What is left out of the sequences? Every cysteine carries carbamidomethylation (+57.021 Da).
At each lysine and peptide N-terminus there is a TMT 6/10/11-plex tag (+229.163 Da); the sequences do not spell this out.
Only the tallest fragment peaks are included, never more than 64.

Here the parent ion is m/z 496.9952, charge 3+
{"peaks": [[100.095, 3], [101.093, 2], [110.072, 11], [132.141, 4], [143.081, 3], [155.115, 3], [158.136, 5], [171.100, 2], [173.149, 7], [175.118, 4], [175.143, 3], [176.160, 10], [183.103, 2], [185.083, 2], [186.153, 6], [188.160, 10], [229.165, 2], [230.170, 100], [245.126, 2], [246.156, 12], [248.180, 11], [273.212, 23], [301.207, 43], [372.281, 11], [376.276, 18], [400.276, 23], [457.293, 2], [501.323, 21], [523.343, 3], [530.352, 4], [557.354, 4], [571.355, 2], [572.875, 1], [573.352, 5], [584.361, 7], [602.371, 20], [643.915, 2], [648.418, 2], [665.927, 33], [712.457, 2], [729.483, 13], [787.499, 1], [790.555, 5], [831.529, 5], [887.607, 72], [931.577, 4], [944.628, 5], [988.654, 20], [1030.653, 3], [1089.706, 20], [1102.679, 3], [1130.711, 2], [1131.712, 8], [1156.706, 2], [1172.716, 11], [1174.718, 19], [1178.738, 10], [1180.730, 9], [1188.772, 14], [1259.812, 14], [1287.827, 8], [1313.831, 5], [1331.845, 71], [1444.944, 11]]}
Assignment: AVTTPGKK, 0.99
Modifications: only the fixed ones
Taxon: Homo sapiens
Precursor neutral mass: 1487.964 Da
What each peak is:
y1+ +K	376.276
y3+ +GK	790.555
y4+ +P	887.607
y5+ +T	988.654
y6+ +T	1089.706
y7+ +V	1188.772
b1+ +A	301.207
b2+ +V	400.276
b3+ +T	501.323
b4+ +T	602.371
b7++ +PGK	557.354
b4-H2O+	584.361
a1+	273.212
a2+	372.281
whole tag	230.170

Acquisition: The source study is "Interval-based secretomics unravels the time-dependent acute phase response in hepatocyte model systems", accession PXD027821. Species of origin: Homo sapiens. Recorded for this sample: material: secretome (cell culture supernatant). The digestion used trypsin. Spectrometer: Q Exactive.